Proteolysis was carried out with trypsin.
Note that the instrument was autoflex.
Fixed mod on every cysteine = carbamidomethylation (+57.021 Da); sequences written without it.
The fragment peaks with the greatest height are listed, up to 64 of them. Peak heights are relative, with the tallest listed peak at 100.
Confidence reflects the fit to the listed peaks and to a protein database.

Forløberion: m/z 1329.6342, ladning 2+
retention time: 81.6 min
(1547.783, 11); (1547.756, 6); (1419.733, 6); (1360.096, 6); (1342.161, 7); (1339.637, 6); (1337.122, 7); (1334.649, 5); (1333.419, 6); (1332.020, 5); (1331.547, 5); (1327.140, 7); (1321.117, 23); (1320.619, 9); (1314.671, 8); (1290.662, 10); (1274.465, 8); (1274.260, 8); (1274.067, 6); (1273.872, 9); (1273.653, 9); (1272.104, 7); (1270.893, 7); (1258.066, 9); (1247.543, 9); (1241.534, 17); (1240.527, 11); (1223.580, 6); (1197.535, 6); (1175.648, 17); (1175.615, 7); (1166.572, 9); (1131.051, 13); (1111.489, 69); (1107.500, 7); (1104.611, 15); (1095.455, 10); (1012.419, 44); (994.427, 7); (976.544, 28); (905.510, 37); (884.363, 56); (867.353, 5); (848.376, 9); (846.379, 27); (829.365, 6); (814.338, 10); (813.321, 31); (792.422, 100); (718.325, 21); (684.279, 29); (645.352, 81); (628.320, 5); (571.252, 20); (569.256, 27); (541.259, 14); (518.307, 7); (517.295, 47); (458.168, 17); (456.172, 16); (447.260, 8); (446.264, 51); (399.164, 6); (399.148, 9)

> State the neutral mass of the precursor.
Evaluating 2 × (m/z − 1.00728) gives 2657.254 Da.

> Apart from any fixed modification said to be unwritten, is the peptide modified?
Negative.

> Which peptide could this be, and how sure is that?
#1 DPDAGIDEAQVEQDAQALFQAGELK 99%

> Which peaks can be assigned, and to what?
446.26 is y4; 517.30 is y5; 645.35 is y6; 792.42 is y7; 905.51 is y8; 976.54 is y9; 1104.61 is y10; 1175.65 is y11; 1290.66 is y12; 1547.78 is y14; 1223.58 is y23++; 1272.10 is y24++; 399.15 is b4; 456.17 is b5; 569.26 is b6; 684.28 is b7; 813.32 is b8; 884.36 is b9; 1012.42 is b10; 1111.49 is b11; 1240.53 is b12; 628.32 is y6-NH3; 1273.65 is y12-NH3; 994.43 is b10-H2O; 541.26 is a6; 1320.62 is p-H2O++; 1321.12 is p-NH3++